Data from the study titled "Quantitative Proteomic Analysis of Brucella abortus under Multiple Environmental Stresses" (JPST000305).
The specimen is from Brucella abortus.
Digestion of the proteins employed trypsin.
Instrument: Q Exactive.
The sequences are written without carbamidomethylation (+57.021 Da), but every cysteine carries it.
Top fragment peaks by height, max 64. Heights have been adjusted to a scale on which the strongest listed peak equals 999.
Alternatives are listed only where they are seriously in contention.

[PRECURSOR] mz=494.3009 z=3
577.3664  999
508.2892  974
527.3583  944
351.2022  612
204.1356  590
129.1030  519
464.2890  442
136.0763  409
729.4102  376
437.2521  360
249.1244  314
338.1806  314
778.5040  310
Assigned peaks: 129.1030 y1-H2O, 204.1356 y2, 338.1806 b3, 351.2022 y3, 437.2521 b4, 464.2890 y4, 508.2892 b5, 577.3664 y5
Sequences that fit:
  ISHVAPVSILLFGK: firm, 99%
Modifications: none
Chemical formula: C71H117N17O17
Calculated monoisotopic mass: 1479.8813 Da
Intensity explained: 67%
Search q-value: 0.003
Organism: Brucella abortus
Order not shown by the fragments: I1-H3, P6-I9, G13-K14